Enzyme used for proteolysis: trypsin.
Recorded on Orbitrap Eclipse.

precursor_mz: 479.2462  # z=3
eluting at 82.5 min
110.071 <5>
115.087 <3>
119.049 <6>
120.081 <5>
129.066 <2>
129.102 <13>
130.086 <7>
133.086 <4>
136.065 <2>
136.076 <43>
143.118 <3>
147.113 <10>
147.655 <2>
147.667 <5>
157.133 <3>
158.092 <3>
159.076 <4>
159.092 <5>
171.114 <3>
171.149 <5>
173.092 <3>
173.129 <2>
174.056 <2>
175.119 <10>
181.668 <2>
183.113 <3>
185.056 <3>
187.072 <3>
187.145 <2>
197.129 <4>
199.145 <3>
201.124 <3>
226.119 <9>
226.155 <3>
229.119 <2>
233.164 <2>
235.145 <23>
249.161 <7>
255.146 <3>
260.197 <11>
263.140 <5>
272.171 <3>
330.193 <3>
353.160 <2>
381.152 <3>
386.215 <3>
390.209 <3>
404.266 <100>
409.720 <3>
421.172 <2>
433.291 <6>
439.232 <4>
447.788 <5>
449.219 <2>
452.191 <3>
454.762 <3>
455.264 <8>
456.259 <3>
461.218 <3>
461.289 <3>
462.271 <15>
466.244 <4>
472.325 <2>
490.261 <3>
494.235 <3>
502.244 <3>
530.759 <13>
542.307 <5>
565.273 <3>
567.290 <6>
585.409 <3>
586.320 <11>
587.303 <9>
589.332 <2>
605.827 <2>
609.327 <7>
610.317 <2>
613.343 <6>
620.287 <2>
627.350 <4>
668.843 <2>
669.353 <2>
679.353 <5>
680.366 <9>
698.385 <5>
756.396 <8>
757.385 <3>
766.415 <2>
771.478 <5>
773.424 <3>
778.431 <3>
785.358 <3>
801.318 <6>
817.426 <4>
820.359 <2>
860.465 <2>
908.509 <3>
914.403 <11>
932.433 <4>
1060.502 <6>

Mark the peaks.
110.071 immonium H
129.102 y1-H2O
130.086 y1-NH3
136.076 immonium Y
147.113 y1
235.145 a2
260.197 y2
263.140 b2
381.152 GADH internal
421.172 AGYE internal
502.244 y9(2+)
530.759 y10(2+)
587.303 y11(2+)
609.327 y5
668.843 y12(2+)
680.366 y6
817.426 y7
932.433 y8
1060.502 y10

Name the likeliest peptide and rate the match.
{"VYLGADHAGYELK": 0.99}

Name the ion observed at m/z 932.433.
The annotation at m/z 932.433 is y8, which stands for the last 8 residues (DHAGYELK), charge 1+.

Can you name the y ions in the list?
y1, y2, y5, y6, y7, y8, y9, y10, y11 and y12.

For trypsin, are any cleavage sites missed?
Zero.

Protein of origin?
Ribose-5-phosphate isomerase B (rpiB, P9WKD7), residues 6 to 18.